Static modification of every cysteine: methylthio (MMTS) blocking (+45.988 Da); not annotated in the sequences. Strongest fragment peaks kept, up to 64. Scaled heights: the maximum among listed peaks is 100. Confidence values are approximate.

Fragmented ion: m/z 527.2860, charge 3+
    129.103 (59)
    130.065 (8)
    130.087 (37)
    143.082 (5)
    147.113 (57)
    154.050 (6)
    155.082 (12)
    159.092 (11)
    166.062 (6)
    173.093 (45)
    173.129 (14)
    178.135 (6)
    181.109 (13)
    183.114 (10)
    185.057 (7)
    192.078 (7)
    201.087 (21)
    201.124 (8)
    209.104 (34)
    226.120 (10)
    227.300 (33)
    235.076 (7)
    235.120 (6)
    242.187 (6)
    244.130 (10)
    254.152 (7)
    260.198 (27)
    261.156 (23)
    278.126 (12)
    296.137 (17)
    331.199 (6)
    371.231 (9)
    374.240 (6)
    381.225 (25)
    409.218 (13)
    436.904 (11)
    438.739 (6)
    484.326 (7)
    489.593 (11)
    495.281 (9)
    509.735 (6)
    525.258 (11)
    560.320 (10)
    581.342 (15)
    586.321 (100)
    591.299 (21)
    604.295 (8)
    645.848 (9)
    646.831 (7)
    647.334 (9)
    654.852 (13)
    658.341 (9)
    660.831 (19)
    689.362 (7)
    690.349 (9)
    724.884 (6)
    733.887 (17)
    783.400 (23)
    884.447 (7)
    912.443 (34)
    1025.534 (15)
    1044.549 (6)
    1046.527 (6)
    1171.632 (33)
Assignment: LSAHPVIRN(+0.98)SDELK
Confidence: fairly confident, 95%
Formula: C68H114N20O23
Calculated mass: 1578.8366 Da
Matched intensity: 55%
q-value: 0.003
Protein: Sorting nexin 2A (SNX2A, Q8L5Z7)
Stretches of unproven order: P5-N9, S10-E12
Annotation:
    129.103 (59) (y1-H2O)
    130.065 (8) (none)
    130.087 (37) (y1-NH3)
    143.082 (5) (none)
    147.113 (57) (y1)
    154.050 (6) (none)
    155.082 (12) (none)
    159.092 (11) (none)
    166.062 (6) (none)
    173.093 (45) (none)
    173.129 (14) (a2)
    178.135 (6) (none)
    181.109 (13) (none)
    183.114 (10) (b2-H2O)
    185.057 (7) (none)
    192.078 (7) (none)
    201.087 (21) (none)
    201.124 (8) (b2)
    209.104 (34) (none)
    226.120 (10) (none)
    227.300 (33) (none)
    235.076 (7) (none)
    235.120 (6) (none)
    242.187 (6) (y2-H2O)
    244.130 (10) (none)
    254.152 (7) (b3-H2O)
    260.198 (27) (y2)
    261.156 (23) (none)
    278.126 (12) (int. SAH-H2O)
    296.137 (17) (int. SAH)
    331.199 (6) (none)
    371.231 (9) (y3-H2O)
    374.240 (6) (none)
    381.225 (25) (a4)
    409.218 (13) (b4)
    436.904 (11) (y11+++)
    438.739 (6) (none)
    484.326 (7) (none)
    489.593 (11) (y13+++)
    495.281 (9) (b9++)
    509.735 (6) (none)
    525.258 (11) (none)
    560.320 (10) (none)
    581.342 (15) (int. PVIRN(+0.98))
    586.321 (100) (y10++)
    591.299 (21) (y5)
    604.295 (8) (none)
    645.848 (9) (y11-H2O++)
    646.831 (7) (none)
    647.334 (9) (none)
    654.852 (13) (y11++)
    658.341 (9) (none)
    660.831 (19) (b12++)
    689.362 (7) (none)
    690.349 (9) (none)
    724.884 (6) (y13-H2O++)
    733.887 (17) (y13++)
    783.400 (23) (none)
    884.447 (7) (none)
    912.443 (34) (none)
    1025.534 (15) (none)
    1044.549 (6) (none)
    1046.527 (6) (none)
    1171.632 (33) (y10)

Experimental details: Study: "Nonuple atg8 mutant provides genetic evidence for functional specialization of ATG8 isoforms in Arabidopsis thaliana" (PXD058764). Sample origin: Arabidopsis thaliana. Conditions of this sample: strain: Col-0; material: seedlings, 7-day-old; extract: streptavidin pull-down of biotinylated proteins, on-bead trypsin digest. Proteolytic enzyme: trypsin. MS/MS on Orbitrap Exploris 480, fragmentation by HCD.